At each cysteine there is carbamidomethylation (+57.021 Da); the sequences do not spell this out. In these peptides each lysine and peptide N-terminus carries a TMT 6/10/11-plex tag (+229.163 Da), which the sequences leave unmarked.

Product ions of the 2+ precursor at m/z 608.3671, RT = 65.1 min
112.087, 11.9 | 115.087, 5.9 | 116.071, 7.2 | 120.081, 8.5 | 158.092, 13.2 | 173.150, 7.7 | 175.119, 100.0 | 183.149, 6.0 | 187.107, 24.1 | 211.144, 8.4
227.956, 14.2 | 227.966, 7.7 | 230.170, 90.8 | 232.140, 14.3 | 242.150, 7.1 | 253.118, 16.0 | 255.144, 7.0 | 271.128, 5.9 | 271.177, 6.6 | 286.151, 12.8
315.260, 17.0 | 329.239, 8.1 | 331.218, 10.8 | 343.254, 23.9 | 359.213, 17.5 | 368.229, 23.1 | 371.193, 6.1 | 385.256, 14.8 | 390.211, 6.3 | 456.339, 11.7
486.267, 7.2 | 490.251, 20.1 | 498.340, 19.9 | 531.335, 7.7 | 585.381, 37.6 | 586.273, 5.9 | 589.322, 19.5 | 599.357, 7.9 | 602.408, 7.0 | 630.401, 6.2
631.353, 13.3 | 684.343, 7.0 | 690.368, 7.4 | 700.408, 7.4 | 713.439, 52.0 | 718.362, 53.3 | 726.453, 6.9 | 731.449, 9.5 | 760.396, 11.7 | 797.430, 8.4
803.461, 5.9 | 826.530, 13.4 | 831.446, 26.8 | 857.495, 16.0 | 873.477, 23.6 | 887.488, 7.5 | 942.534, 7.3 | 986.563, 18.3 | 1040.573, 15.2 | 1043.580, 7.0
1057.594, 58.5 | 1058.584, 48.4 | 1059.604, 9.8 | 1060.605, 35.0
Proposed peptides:
1) LLEQLSQR: confident, 99%
Modifications: only the fixed ones
Formula: C50[13C]4H95N14[15N]O16
Calculated mass: 1214.7186 Da
Matched intensity: 41%
Backbone bonds with an ion: 6 of 7
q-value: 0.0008
From protein: Short stop, isoform H (shot, A1Z9J3)
Location: 1375-1382
Organism: Drosophila melanogaster
Observed mass: 1214.720 Da
Matched peaks: y1 (175.119); cleaved tag (230.170); b4 (713.439); b3 (585.381); b1 (343.254); y7 (873.477); a1 (315.260); b5 (826.530); y5 (631.353); y1-NH3 (158.092); y2-NH3 (286.151); imm(R-NH3) (112.087); y6 (760.396); b2 (456.339); p-H2O++ (599.357); y4-NH3 (486.267); y3 (390.211); internal-LEQ (371.193)

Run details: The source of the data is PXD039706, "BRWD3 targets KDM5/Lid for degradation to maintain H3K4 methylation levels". The sample was obtained from Drosophila melanogaster. Experimental condition: material: embryos; time: 18-24 h after egg laying; extract: anti-HA immunoprecipitation; mixed conditions: BRWD3-HA IP and Oregon-R control IP, 3 replicates each. The proteins underwent trypsin digestion. MS2 spectra: HCD, acquired on Orbitrap Fusion.